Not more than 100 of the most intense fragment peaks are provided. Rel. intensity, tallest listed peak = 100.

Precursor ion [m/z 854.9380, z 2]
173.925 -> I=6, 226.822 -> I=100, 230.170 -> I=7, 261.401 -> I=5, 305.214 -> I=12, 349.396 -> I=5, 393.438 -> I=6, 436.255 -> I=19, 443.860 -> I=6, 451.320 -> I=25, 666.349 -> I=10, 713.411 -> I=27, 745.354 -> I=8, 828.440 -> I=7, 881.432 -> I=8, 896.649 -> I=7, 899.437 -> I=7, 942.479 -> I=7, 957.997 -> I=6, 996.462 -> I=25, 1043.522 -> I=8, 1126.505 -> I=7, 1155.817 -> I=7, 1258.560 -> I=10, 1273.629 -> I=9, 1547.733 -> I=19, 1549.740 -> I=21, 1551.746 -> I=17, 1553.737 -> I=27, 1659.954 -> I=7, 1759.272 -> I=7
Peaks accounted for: 451.320 is y1, 713.411 is y3, 828.440 is y4, 942.479 is y6, 1043.522 is y7, 1273.629 is y9, 436.255 is b1, 666.349 is b3, 881.432 is b6, 996.462 is b7, 1258.560 is b9, 1126.505 is b8-NH3, 305.214 is tag ion
ID: (+304.21)-MTETGGN(+0.98)FDK(+304.21)
Estimated confidence: very strong, 99%
Calculated mass: 1707.8635 Da
Mass error: -1.2 ppm
Matched intensity: 39%
Precursor neutral mass: 1707.861 Da

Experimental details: Protease used: trypsin. Acquisition was done on Orbitrap Fusion Lumos.